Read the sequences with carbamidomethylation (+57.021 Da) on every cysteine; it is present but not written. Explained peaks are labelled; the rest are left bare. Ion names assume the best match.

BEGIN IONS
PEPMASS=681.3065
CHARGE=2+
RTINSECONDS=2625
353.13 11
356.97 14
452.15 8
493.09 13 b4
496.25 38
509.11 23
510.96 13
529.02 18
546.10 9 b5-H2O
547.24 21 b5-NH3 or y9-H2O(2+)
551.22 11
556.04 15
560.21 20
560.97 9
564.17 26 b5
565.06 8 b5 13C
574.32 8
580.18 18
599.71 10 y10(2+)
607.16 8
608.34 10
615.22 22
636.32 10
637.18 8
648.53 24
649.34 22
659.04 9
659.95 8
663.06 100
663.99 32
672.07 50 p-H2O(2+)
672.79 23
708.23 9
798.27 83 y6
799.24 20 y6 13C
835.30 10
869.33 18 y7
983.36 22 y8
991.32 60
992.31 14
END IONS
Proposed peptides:
- YSQNAPLDM(+31.99)YK [probable]
Formula: C59H88N14O21S
Monoisotopic mass: 1360.5969 Da
Error: +1.1 ppm
Cleavages seen: 4 of 10
Order not fixed by the main ion series: S2-Q3, P6-K11

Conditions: Organism: Escherichia coli. In vitro reduction of oxidized formylated substrate by MsrA or MsrB; peptides analysed on a 30 cm C18 nanoLC column with an Easy nLC-1200 coupled to an Orbitrap Fusion Lumos, positive mode, data-dependent acquisition with CID ion-trap MS2. Experimental condition: method: C18 nanoLC, Orbitrap Fusion Lumos, positive mode, DDA CID. The proteins had been digested by trypsin. Peptides were fragmented with CID. The fragment scans are low resolution (about ±0.5 m/z).